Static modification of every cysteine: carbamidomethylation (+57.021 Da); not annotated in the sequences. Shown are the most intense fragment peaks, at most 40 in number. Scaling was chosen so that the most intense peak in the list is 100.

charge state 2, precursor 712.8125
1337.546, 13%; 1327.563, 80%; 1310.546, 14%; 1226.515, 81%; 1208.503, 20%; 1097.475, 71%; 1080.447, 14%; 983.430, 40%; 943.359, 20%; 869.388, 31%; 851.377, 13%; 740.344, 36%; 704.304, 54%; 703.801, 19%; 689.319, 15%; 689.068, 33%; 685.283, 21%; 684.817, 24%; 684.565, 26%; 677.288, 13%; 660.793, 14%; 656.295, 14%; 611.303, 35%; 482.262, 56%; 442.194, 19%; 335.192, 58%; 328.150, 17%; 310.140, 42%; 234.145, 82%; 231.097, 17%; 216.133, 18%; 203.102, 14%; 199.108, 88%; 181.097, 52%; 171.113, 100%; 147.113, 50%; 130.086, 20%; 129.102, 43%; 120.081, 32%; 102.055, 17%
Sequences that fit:
#1 PTENNEEEFTSK (99%)
Share of listed intensity explained: 89% | Source protein: Eukaryotic translation initiation factor 5B (EIF5B, O60841) | Organism: Homo sapiens | Neutral mass: 1423.610 Da
Fragment ions: 171.113 is a2, 199.108 is b2, 234.145 is y2, 1226.515 is y10, 1327.563 is y11, 1097.475 is y9, 335.192 is y3, 482.262 is y4, 704.304 is precursor-NH3++, 181.097 is b2-H2O, 147.113 is y1, 129.102 is y1-H2O, 310.140 is b3-H2O, 983.430 is y8, 740.344 is y6, 611.303 is y5, 120.081 is F immonium, 869.388 is y7, 685.283 is b6, 130.086 is y1-NH3, 1208.503 is y10-H2O, 943.359 is b8, 442.194 is b4, 703.801 is precursor-H2O++, 216.133 is y2-H2O, 328.150 is b3, 231.097 is int(TE), 102.055 is E immonium, 1310.546 is y11-NH3, 1080.447 is y9-NH3, 203.102 is int(TE-CO), 851.377 is y7-H2O

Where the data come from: The sample under study is from Homo sapiens. Sample details: method: Q Exactive, LC-MS/MS. Protease used: trypsin. The spectra were recorded with HCD fragmentation.